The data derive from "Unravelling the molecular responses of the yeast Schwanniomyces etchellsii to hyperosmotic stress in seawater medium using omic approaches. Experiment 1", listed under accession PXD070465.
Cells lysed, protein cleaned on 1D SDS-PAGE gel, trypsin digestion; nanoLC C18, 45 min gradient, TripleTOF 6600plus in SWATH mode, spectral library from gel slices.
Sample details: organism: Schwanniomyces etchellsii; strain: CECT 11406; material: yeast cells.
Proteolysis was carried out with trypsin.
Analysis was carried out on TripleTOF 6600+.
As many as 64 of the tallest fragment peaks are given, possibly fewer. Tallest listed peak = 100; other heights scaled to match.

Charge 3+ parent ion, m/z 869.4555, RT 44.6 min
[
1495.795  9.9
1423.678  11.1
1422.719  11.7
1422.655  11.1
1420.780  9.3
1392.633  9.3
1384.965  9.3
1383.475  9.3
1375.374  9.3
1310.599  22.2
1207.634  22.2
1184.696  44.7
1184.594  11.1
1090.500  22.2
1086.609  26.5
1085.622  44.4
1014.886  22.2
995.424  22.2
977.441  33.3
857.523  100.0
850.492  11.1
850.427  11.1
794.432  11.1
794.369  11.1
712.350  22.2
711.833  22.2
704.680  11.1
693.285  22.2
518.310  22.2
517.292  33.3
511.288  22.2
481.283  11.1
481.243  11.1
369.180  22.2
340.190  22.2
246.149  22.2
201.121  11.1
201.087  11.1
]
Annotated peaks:
| m/z | ion |
|---|---|
| 511.288 | internal PTAQI |
| 857.523 | y8 |
| 995.424 | b9 |
| 1085.622 | y10 |
| 1090.500 | b10-H2O |
| 1184.696 | y11 |
| 1422.655 | b13 |
ID: MSSFGDWIALSNIVDLPTAQIISK 0.60
Measured neutral mass: 2605.345 Da